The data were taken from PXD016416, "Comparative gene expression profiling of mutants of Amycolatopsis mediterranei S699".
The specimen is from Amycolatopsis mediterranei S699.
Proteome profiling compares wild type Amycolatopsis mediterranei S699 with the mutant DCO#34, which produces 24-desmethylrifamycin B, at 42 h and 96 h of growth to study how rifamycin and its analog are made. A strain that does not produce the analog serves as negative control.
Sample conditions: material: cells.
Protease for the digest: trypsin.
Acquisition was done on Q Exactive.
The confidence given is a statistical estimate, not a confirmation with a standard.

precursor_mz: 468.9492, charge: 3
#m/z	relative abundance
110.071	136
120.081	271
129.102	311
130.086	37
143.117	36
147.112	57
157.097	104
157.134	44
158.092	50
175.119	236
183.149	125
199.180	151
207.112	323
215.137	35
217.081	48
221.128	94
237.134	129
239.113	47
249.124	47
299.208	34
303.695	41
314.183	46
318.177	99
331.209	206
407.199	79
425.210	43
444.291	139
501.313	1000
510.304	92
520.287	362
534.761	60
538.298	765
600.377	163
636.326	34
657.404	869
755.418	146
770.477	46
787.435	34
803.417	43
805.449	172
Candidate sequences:
1. VHTSLPIGVGLGVR - 99%
Modified residues: none | Precursor error: +0.6 ppm | Share of listed intensity explained: 76% | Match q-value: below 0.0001 | Protein: Tryptophan synthase alpha chain (trpA, A0A9R0NUF0) | Location: 200-213 | Precursor neutral mass: 1403.826 Da
Annotation: 501.31 -> y5, 657.40 -> y7, 538.30 -> b5, 520.29 -> b5-H2O, 129.10 -> int. GV-CO, 175.12 -> y1, 331.21 -> y3, 805.45 -> b8, 600.38 -> y6, 444.29 -> y4, 110.07 -> immonium H, 237.13 -> b2, 157.10 -> int. GV, 318.18 -> b6^2, 510.30 -> a5, 407.20 -> b4-H2O, 158.09 -> y1-NH3, 239.11 -> int. HT, 314.18 -> y3-NH3, 770.48 -> y8, 425.21 -> b4, 787.44 -> b8-H2O